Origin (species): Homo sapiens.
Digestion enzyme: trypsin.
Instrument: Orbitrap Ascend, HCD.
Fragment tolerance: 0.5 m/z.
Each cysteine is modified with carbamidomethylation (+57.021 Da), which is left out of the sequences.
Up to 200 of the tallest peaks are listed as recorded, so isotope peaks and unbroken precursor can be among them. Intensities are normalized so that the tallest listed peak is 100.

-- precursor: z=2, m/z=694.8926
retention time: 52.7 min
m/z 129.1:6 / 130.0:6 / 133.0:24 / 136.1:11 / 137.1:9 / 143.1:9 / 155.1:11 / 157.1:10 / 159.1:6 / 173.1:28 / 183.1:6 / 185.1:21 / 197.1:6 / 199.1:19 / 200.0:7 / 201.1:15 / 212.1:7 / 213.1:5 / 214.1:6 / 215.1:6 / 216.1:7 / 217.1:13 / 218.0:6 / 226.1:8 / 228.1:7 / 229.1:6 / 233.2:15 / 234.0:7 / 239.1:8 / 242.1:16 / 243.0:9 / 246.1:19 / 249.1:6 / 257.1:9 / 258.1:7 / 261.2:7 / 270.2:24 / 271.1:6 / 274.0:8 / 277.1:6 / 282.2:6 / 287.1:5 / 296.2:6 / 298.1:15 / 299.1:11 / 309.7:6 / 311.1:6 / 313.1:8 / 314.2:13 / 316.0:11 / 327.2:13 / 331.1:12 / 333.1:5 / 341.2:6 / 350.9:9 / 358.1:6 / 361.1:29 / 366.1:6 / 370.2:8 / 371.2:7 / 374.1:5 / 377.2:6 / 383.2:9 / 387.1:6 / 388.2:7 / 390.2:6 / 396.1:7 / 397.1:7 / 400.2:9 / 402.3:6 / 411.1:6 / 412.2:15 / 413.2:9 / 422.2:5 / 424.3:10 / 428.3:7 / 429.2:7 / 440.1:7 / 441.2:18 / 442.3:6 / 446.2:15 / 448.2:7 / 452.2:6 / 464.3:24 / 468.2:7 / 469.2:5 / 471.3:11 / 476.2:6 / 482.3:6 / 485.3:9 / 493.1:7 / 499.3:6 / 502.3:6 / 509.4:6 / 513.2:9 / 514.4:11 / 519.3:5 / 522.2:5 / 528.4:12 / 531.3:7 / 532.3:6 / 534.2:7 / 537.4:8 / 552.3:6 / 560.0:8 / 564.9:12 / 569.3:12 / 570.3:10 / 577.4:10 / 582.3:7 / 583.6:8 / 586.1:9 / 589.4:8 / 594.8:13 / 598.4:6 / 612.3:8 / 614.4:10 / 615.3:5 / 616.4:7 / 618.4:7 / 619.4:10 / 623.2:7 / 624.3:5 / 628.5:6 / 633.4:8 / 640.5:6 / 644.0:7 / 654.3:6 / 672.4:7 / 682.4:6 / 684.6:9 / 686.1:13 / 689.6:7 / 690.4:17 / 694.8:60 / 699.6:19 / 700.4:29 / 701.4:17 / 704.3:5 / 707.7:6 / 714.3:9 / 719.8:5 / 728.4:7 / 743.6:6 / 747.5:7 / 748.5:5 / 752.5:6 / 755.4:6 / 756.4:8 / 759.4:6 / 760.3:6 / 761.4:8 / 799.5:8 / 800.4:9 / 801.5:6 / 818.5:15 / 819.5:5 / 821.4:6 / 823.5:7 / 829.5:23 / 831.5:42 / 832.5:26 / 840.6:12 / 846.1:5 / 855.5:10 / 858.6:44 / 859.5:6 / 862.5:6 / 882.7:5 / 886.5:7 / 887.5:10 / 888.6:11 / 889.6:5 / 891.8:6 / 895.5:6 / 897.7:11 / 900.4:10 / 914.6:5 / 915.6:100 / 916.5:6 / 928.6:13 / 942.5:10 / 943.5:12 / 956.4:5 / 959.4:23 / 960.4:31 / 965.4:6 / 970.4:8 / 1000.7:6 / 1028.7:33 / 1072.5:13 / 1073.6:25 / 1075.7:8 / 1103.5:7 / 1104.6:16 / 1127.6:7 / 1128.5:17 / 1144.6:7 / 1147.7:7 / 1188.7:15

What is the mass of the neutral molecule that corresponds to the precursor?
Subtract 1.00728 from the m/z and multiply the result by 2: 1387.771 Da.

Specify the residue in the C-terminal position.
Residue: lysine (K).

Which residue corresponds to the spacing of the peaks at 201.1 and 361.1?
The step is 160.0; cysteine (C) with carbamidomethylation has residue mass 160.0 and matches it.

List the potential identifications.
SLCLGPALIHTAK(+8) (prob. 0.99)

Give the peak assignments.
155.1 = y(1), 226.1 = y(2), 327.2 = y(3), 464.3 = y(4), 577.4 = y(5), 690.4 = y(6), 761.4 = y(7), 858.6 = y(8), 915.6 = y(9), 1028.7 = y(10), 1188.7 = y(11), 201.1 = b(2), 361.1 = b(3), 531.3 = b(5), 628.5 = b(6), 183.1 = b(2)-H2O, 513.2 = b(5)-H2O, 173.1 = a(2), 446.2 = a(4) or y(4)-H2O, 686.1 = parent-H2O(2+), 859.5 = y(8) 13C, 916.5 = y(9) 13C

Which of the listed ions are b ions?
b2, b3, b5 and b6.

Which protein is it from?
Succinate dehydrogenase cytochrome b560 subunit, mitochondrial (SDHC, Q99643), residues 105 to 117.

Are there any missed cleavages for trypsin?
Missed sites: 0.